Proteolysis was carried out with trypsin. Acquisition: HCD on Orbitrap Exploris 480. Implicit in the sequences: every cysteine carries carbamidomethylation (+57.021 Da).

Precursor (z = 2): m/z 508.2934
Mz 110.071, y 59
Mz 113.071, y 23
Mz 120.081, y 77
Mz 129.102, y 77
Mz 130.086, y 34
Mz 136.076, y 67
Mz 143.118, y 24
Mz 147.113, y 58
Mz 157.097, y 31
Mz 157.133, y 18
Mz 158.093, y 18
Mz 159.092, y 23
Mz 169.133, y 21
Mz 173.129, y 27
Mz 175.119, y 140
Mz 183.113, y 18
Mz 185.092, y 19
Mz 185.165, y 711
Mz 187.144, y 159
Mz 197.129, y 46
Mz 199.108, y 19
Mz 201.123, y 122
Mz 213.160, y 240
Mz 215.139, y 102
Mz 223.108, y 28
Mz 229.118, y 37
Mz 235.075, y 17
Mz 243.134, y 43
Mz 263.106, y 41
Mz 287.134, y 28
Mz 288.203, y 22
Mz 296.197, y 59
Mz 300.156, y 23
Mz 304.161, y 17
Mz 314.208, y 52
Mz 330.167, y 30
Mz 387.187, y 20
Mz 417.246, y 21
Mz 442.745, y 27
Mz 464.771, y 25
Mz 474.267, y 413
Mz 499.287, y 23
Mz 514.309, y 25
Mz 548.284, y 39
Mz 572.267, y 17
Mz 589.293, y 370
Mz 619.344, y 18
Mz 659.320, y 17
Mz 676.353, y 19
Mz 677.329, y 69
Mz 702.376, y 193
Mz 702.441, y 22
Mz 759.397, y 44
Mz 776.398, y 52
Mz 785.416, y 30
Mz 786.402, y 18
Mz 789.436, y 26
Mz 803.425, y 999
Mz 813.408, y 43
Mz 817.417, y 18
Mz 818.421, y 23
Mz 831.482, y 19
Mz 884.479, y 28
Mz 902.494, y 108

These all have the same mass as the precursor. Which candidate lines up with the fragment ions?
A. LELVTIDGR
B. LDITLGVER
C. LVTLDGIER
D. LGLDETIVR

Final answer: C, LVTLDGIER. The counts of b and y ions that match are 3 for A, 4 for B, 10 for C and 2 for D.

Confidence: firm, 99%
Identified fragments: y1-NH3 158.093; int(VT-CO) 173.129; y1 175.119; int(VT-H2O) 183.113; a2 185.165; int(TL-CO) 187.144; int(TL-H2O) 197.129; int(VT) 201.123; b2 213.160; int(TL) 215.139; int(LD) 229.118; int(IE) 243.134; y2-NH3 287.134; b3-H2O 296.197; int(GIE) 300.156; y2 304.161; b3 314.208; int(TLD) 330.167; int(TLDG) 387.187; y3 417.246; y8-H2O²⁺ 442.745; y4 474.267; parent-H2O²⁺ 499.287; y5-NH3 572.267; y5 589.293; y6 702.376; y7-H2O 785.416; y7-NH3 786.402; y7 803.425; y8-H2O 884.479; y8 902.494